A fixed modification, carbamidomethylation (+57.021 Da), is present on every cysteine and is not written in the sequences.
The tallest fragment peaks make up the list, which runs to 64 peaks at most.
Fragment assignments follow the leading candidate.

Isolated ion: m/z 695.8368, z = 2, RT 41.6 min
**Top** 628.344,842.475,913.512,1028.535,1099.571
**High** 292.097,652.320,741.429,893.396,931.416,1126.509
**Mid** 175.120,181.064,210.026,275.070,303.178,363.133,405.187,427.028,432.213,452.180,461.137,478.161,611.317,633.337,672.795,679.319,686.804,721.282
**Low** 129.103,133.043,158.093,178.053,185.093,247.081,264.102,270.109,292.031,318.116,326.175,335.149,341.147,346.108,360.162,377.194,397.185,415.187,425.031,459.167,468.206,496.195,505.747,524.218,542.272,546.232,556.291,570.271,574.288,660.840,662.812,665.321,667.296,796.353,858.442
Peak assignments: 158.093 = y1-NH3+; 175.120 = y1+; 264.102 = a2+; 275.070 = b2-NH3+; 292.097 = b2+; 303.178 = y2+; 346.108 = b3-NH3+; 363.133 = b3+; 461.137 = b4-NH3+; 478.161 = b4+; 611.317 = y5-NH3+; 628.344 = y5+; 741.429 = y6+; 842.475 = y7+; 913.512 = y8+; 1028.535 = y9+; 1099.571 = y10+
Candidates:
* M[+31.9898]QADATLPVEQR 0.85
Mods: dioxidation on M1 | Elemental formula: C56H95N17O22S | Calculated mass: 1389.6558 Da | Explained intensity: 66% | Measured neutral mass: 1389.659 Da

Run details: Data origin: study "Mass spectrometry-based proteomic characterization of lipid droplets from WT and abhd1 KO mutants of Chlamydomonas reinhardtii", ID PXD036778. The analysed material came from Chlamydomonas reinhardtii. Digestion enzyme: trypsin. Instrument: Q Exactive HF.